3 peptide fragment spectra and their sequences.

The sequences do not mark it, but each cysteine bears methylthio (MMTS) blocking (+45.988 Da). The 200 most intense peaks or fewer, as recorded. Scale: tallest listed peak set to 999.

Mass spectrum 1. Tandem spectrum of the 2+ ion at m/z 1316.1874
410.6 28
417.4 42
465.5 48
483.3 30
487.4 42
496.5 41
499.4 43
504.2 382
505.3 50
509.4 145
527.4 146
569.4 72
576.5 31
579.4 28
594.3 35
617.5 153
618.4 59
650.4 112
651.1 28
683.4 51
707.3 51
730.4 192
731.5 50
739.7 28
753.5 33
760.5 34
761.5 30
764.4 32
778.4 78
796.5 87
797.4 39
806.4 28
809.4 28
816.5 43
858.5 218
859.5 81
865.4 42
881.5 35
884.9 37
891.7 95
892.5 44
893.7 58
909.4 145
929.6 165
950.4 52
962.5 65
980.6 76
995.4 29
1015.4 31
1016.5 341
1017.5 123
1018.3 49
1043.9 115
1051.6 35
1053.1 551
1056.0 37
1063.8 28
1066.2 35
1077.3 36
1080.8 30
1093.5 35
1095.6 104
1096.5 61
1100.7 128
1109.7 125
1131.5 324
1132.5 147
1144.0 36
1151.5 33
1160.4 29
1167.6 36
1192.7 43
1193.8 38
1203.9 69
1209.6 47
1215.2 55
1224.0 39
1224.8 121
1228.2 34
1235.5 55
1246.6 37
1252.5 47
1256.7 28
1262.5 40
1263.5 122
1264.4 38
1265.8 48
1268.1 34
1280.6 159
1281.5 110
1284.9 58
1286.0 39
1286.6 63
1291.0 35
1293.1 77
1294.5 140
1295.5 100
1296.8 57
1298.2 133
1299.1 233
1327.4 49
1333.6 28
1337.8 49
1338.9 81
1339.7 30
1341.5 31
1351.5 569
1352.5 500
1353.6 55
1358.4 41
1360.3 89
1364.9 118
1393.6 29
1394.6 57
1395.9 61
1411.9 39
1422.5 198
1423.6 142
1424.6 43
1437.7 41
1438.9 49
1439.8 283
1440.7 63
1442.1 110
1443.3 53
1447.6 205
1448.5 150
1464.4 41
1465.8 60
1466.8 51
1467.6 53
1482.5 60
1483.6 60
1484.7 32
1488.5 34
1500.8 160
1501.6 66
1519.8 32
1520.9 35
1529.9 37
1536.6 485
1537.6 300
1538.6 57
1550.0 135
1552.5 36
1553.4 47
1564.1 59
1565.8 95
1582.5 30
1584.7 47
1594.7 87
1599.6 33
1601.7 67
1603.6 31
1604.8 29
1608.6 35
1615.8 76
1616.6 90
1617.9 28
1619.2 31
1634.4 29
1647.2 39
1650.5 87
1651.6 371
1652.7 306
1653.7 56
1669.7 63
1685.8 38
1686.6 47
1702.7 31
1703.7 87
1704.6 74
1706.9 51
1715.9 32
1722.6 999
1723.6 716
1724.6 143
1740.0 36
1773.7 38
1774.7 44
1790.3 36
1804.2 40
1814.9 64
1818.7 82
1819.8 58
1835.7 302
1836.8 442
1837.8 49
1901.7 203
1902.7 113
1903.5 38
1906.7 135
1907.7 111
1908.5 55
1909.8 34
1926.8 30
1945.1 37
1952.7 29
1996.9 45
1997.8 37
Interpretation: ALQTLPTAIADNAGYDSAQLISELR 0.99
Modified residues: none
Mass error: +1.9 ppm
Assigned peaks: 504.2 = y4; 505.3 = y4+i; 509.4 = b5-H2O; 527.4 = b5; 617.5 = y5; 618.4 = y5+i; 707.3 = b7-H2O; 730.4 = y6; 731.5 = y6+i; 796.5 = b8; 797.4 = b8+i; 858.5 = y7; 859.5 = y7+i; 881.5 = a9; 909.4 = b9; 929.6 = y8; 962.5 = b10-H2O; 980.6 = b10; 1016.5 = y9; 1017.5 = y9+i; 1053.1 = y20²⁺; 1095.6 = b11; 1096.5 = b11+i; 1109.7 = y21²⁺; 1131.5 = y10; 1132.5 = y10+i; 1209.6 = b12; 1262.5 = b13-H2O; 1263.5 = b13-NH3; 1264.4 = b13-NH3+i; 1280.6 = b13; 1281.5 = b13+i; 1294.5 = y11; 1295.5 = y11+i; 1333.6 = y12-H2O; 1351.5 = y12; 1352.5 = y12+i; 1422.5 = y13; 1423.6 = y13+i; 1500.8 = b15; 1501.6 = b15+i; 1536.6 = y14; 1537.6 = y14+i; 1615.8 = b16; 1616.6 = b16+i; 1651.6 = y15; 1652.7 = y15+i; 1685.8 = b17-NH3; 1686.6 = b17-NH3+i; 1702.7 = b17; 1722.6 = y16; 1723.6 = y16+i; 1773.7 = b18; 1774.7 = b18+i; 1818.7 = y17-NH3; 1819.8 = y17-NH3+i; 1835.7 = y17; 1901.7 = b19; 1902.7 = b19+i; 1906.7 = y18; 1907.7 = y18+i; 1996.9 = b20-H2O

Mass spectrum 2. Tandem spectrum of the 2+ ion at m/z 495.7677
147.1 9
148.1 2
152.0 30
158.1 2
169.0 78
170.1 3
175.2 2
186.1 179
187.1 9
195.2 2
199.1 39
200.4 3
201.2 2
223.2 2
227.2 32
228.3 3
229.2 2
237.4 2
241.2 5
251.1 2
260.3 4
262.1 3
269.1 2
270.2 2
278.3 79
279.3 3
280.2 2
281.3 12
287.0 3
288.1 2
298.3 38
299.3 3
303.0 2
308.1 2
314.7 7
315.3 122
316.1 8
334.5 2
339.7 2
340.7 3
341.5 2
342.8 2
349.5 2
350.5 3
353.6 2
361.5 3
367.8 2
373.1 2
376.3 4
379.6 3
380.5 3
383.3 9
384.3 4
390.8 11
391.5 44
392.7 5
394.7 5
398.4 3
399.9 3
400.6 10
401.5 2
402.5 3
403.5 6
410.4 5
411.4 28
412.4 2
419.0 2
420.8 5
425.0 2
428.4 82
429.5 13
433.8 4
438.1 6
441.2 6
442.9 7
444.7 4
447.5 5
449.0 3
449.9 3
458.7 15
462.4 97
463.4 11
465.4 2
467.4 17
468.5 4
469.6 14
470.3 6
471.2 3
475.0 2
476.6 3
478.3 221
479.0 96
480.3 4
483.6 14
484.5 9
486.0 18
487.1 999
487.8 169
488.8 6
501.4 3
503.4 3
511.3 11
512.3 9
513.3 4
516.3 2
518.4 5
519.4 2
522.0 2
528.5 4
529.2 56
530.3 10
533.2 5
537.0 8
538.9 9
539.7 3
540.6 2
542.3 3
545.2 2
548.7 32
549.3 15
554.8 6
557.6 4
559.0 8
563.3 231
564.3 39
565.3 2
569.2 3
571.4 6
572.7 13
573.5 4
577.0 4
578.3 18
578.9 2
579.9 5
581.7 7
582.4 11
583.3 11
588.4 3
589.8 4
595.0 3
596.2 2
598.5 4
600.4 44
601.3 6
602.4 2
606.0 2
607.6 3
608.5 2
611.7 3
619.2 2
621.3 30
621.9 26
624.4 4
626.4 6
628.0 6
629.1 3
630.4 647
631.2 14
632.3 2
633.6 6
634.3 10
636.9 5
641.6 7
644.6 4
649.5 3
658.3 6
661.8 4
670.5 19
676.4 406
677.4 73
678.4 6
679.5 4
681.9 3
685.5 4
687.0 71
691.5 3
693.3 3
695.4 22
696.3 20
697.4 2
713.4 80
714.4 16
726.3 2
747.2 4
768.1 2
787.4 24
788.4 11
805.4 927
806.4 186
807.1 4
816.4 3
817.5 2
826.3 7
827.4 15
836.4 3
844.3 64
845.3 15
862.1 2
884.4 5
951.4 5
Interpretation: GQELTAIMK 0.99
Modified residues: none
Mass error: -0.7 ppm
Assigned peaks: 169.0 = b2-NH3; 186.1 = b2; 278.3 = y2; 298.3 = b3-NH3; 315.3 = b3; 411.4 = b4-NH3; 412.4 = b4-NH3+i; 428.4 = b4; 429.5 = b4+i; 462.4 = y4; 463.4 = y4+i; 487.1 = parent-H2O²⁺; 529.2 = b5; 530.3 = b5+i; 563.3 = y5; 564.3 = y5+i; 600.4 = b6; 601.3 = b6+i; 676.4 = y6; 677.4 = y6+i; 695.4 = b7-H2O; 713.4 = b7; 714.4 = b7+i; 787.4 = y7-H2O; 788.4 = y7-H2O+i; 805.4 = y7; 806.4 = y7+i; 844.3 = b8; 845.3 = b8+i

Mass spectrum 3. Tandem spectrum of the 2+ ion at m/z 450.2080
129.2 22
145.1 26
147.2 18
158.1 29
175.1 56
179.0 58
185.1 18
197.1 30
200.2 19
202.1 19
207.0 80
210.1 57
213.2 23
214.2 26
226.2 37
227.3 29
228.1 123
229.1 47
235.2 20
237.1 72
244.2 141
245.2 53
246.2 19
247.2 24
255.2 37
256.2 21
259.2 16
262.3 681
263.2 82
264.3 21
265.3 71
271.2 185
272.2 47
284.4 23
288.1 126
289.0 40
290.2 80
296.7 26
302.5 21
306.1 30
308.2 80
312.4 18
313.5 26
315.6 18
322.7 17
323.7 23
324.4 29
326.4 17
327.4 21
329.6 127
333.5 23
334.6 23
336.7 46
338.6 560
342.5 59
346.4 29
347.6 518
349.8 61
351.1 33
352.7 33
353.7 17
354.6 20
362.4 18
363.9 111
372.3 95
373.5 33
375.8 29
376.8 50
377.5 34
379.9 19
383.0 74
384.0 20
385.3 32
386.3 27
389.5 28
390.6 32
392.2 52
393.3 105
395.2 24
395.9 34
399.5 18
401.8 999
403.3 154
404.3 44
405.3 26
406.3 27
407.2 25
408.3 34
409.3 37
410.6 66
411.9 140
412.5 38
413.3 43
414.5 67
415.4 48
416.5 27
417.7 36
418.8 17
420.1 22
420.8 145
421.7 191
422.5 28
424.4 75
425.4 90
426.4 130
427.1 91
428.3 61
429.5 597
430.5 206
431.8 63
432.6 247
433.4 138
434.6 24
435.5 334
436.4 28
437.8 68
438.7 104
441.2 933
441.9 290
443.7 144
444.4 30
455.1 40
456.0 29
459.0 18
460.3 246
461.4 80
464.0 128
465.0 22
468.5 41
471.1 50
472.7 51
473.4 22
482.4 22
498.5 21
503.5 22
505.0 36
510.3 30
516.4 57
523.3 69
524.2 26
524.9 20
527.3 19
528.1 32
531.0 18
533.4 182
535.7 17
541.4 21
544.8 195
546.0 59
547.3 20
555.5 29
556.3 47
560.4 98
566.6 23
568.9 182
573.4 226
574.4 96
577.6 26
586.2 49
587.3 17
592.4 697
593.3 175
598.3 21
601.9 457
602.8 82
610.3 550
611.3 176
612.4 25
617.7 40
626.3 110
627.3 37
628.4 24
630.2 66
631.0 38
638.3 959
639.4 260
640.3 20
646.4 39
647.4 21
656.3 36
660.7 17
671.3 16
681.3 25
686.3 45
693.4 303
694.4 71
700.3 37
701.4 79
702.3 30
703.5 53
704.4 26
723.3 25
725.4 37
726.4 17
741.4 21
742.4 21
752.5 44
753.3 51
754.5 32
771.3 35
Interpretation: GCTYGKPK 0.99
Modified residues: only the fixed ones
Mass error: -2.9 ppm
Assigned peaks: 207.0 = b2; 244.2 = y2; 290.2 = b3-H2O; 347.6 = y6²⁺; 372.3 = y3; 373.5 = y3+i; 421.7 = y7²⁺; 429.5 = y4; 430.5 = y4+i; 441.2 = parent-H2O²⁺; 471.1 = b4; 528.1 = b5; 592.4 = y5; 593.3 = y5+i; 638.3 = b6-H2O; 639.4 = b6-H2O+i; 656.3 = b6; 693.4 = y6; 694.4 = y6+i; 753.3 = b7; 754.5 = b7+i

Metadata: Species: Bemisia tabaci. Whole-body proteomes of nine laboratory-reared whitefly populations from two cryptic species (MEAM1 and MED) differing in their ability to transmit Tomato yellow leaf curl virus were compared. The aim was to find insect and bacterial symbiont proteins associated with efficient virus transmission, with three biological and three technical replicates per population. Digested with trypsin. What were the spectra measured on? LTQ Orbitrap Velos. Fragments were measured at unit resolution, so match them within 0.5 m/z.